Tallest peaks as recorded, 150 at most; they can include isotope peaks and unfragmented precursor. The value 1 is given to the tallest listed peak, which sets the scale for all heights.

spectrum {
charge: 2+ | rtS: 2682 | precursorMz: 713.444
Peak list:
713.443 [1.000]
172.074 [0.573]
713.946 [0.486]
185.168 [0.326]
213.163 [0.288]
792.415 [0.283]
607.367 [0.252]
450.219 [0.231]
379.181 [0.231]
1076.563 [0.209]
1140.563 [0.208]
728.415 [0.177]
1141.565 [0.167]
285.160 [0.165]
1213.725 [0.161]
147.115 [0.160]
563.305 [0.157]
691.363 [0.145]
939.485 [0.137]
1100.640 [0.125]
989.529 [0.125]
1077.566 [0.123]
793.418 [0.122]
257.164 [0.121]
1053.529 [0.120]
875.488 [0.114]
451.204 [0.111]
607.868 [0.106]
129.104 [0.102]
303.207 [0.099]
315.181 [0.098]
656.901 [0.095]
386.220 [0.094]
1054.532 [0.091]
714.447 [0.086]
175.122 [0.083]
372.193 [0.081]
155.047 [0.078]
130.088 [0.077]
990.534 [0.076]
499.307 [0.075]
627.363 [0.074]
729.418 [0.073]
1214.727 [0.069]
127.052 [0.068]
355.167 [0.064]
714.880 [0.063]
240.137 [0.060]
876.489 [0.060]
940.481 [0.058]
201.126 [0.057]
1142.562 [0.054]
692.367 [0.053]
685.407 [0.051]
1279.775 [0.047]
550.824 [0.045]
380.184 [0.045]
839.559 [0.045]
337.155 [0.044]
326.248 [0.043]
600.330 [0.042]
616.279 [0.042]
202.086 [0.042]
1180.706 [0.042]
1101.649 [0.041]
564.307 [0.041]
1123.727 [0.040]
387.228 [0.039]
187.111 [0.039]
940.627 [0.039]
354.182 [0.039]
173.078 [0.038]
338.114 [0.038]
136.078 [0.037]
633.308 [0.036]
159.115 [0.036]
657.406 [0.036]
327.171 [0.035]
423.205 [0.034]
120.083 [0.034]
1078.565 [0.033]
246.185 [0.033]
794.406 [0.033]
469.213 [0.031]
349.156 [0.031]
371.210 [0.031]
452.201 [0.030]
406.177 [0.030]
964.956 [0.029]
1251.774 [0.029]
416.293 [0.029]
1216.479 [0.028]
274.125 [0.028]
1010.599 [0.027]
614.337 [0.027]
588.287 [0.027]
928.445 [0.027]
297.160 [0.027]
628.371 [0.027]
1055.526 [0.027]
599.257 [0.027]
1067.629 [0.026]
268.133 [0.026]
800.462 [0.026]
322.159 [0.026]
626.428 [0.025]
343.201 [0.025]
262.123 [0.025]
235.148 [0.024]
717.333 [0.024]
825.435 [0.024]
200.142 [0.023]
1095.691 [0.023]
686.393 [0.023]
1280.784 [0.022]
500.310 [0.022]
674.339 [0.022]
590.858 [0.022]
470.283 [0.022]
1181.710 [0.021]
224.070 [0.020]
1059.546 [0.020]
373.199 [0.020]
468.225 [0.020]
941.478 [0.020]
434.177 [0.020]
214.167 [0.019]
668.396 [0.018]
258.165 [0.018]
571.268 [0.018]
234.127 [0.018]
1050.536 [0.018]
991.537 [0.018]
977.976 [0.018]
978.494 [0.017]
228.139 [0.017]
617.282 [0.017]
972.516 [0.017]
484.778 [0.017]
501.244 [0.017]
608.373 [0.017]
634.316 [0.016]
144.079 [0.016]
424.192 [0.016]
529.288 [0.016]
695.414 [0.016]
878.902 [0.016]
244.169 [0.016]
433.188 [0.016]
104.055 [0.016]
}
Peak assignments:
mz,ion
713.443,parent++
713.946,parent++ isotope
185.168,a2+
213.163,b2+
607.367,y11++
1213.725,y11+
147.115,y1+
1100.640,y10+
607.868,y11++ isotope
129.104,y1-H2O+
303.207,y3+
315.181,TGR internal
656.901,y12++
714.447,parent++ 2nd isotope
130.088,y1-NH3+
1214.727,y11+ isotope
1279.775,b12+
550.824,y10++
839.559,y8+
326.248,b3+
1180.706,b11+
1101.649,y10+ isotope
657.406,y12++ isotope
246.185,y2+
1251.774,a12+
416.293,y4+
1010.599,b9+
800.462,b7+
626.428,y6+
1280.784,b12+ isotope
590.858,b11++
1181.710,b11+ isotope
214.167,b2+ isotope
608.373,y11++ 2nd isotope
Best hit: IVLC(+57.02)TGRPLIGVK
Estimated confidence: near certain
Formula: C64H116N18O16S; Monoisotopic mass: 1424.8537 Da; Matched intensity: 37%; Cleavages seen: 9 of 12; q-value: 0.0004
Another precursor seems to contribute: GNISNFTQLAGM(+15.99)R, charge 2, m/z 712.86; its peaks: b2+ 172.074, y1+ 175.122, b3+ 285.160, y2+ 322.159, b4+ 372.193, y3+ 379.181, y4+ 450.219, y5+ 563.305, b6+ 633.308, y6+ 691.363, y7+ 792.415, y8+ 939.485, y9+ 1053.529, y10+ 1140.563

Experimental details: Sample details: material: bacterial cells; medium: meat simulation medium; time: exponential growth phase. The digest was prepared with trypsin. These are HCD spectra acquired on Q Exactive HF-X.